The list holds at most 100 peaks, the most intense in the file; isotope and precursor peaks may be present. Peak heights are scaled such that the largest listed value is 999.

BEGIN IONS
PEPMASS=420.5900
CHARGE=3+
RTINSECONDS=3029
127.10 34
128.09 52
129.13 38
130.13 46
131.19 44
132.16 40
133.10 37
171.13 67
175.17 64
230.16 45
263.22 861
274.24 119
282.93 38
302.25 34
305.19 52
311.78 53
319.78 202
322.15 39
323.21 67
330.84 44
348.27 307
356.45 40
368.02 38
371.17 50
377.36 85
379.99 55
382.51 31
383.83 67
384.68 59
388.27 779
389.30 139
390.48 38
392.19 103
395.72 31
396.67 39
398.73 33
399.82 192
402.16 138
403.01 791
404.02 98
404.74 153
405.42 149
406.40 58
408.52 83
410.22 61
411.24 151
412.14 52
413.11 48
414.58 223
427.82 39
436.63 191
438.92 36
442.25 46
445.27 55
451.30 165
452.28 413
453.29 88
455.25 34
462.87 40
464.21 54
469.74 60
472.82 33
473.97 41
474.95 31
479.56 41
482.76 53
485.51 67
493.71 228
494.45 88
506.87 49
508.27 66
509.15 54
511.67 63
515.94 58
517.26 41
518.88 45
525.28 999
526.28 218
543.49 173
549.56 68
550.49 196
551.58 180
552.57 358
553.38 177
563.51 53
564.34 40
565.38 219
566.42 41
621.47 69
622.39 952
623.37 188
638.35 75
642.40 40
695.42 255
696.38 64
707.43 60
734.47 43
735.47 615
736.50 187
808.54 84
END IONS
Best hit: [TMTpro]-FLGLHNVR (secure)
PTMs: a TMTpro tag on the N-terminus
Formula: C52[13C]7H95N15[15N]2O13
Calculated mass: 1258.7471 Da
Error: +0.9 ppm
Matched intensity: 58%
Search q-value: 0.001
Species: Homo sapiens
Measured neutral mass: 1258.748 Da
Termini: one end was not made by the enzyme
Residues whose order the peaks leave open: none
Assigned peaks: 175.17 y1 +R, 274.24 y2 +V, 388.27 y3 +N, 525.28 y4 +H, 263.22 y4^2+, 638.35 y5 +L, 319.78 y5^2+, 695.42 y6 +G, 348.27 y6^2+, 808.54 y7 +L, 404.74 y7^2+, 452.28 b1 +[TMTpro]-F, 565.38 b2 +L, 622.39 b3 +G, 735.47 b4 +L, 436.63 b5^2+ +H, 493.71 b6^2+ +N, 543.49 b7^2+ +V, 414.58 precursor-H2O^3+, 389.30 y3 isotope, 453.29 b1 isotope, 526.28 y4 isotope, 566.42 b2 isotope, 623.37 b3 isotope, 696.38 y6 isotope, 736.50 b4 isotope

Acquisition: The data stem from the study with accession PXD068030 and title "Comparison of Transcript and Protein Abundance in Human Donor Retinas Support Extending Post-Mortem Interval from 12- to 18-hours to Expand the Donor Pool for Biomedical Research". Source organism: Homo sapiens. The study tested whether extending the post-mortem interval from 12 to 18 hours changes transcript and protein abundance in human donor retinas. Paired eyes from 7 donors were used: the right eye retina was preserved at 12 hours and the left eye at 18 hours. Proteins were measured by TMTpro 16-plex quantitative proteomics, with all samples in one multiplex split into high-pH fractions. Conditions of this sample: material: retina (macular punch inferior to fovea); mixed in multiplex: post-mortem interval 12 h and 18 h, 7 donors; fraction: high pH fraction 34% acetonitrile. Proteins were proteolysed with trypsin. Fragmentation by CID; spectra measured on Orbitrap Eclipse. Fragments were measured at unit resolution, so match them within 0.5 m/z.